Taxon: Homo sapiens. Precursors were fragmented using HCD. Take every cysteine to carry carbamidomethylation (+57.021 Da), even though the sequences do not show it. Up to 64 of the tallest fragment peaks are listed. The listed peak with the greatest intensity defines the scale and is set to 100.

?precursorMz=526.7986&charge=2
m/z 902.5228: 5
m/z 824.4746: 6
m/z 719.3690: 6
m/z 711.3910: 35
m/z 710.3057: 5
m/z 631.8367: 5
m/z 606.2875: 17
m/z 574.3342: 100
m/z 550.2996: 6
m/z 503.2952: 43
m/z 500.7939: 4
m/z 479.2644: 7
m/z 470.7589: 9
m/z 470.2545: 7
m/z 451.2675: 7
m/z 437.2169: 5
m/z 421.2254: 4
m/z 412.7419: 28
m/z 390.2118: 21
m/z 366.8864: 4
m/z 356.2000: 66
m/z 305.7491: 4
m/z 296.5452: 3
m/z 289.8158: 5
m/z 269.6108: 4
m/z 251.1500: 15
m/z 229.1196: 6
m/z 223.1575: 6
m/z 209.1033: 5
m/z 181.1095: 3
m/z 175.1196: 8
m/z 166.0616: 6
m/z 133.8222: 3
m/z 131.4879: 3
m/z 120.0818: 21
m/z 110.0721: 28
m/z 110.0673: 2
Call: [Acetyl]-WIHALSKR (0.40)
Observed mass: 1051.583 Da
Identified fragments: 110.0721 is imm H | 175.1196 is y1+